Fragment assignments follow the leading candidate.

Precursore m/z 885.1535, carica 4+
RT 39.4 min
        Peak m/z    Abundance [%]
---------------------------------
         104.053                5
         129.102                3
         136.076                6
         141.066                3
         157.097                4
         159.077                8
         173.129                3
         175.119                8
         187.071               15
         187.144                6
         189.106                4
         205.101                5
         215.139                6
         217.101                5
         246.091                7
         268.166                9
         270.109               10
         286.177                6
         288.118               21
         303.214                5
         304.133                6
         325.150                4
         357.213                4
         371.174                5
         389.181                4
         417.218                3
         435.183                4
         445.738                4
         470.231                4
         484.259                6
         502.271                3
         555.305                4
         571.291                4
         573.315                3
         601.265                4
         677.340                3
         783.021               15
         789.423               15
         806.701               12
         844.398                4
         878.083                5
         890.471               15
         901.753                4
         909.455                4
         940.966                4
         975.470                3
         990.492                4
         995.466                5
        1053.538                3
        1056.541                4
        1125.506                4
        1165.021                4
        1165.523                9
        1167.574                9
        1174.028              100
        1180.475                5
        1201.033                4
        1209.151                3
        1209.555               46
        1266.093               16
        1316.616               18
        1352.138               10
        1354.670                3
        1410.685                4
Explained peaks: {"imm M": 104.053, "imm Y": 136.076, "a2": 159.077, "y1": 175.119, "b2": 187.071, "int. TL-CO": 187.144, "int. LC-CO": 189.106, "int. TL": 215.139, "int. LC": 217.101, "int. LAT-H2O": 268.166, "b3-H2O": 270.109, "int. LAT": 286.177, "b3": 288.118, "y2": 303.214, "int. SLC": 304.133, "int. ATLA": 357.213, "int. SLCL": 417.218, "y8^2": 445.738, "b6-H2O": 601.265, "y19^3": 783.021, "y7": 789.423, "y20^3": 806.701, "y21^3": 844.398, "y22^3": 878.083, "y8": 890.471, "y23^3": 901.753, "y16^2": 995.466, "y9": 1053.538, "y18^2": 1125.506, "y19-H2O^2": 1165.021, "y19-NH3^2": 1165.523, "y10": 1167.574, "y19^2": 1174.028, "y20-NH3^2": 1201.033, "y20^2": 1209.555, "y21^2": 1266.093, "y22^2": 1316.616, "y23^2": 1352.138}
Putative IDs:
1. GETMSLCLATLAPMEERQYMDNYTGSVNEKR (prob. 0.90)
Precursor mass error: -5.5 ppm
Share of listed intensity explained: 80%
Cleavages seen: 15 of 30
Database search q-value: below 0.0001
From protein: Polyribonucleotide nucleotidyltransferase (pnp, B2UNA9)
Position in protein: 346-376
Organism: Akkermansia muciniphila
Precursor neutral mass: 3536.585 Da

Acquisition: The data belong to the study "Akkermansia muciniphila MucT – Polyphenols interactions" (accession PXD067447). This sample is of Akkermansia muciniphila ATCC BAA-835 origin. Conditions of this sample: strain: MucT (ATCC BAA-835); material: cells; medium: basal medium; treatment: vehicle control; time: 12 h. Digested with trypsin. Tandem mass spectra were obtained on Orbitrap Exploris 480 by means of HCD fragmentation.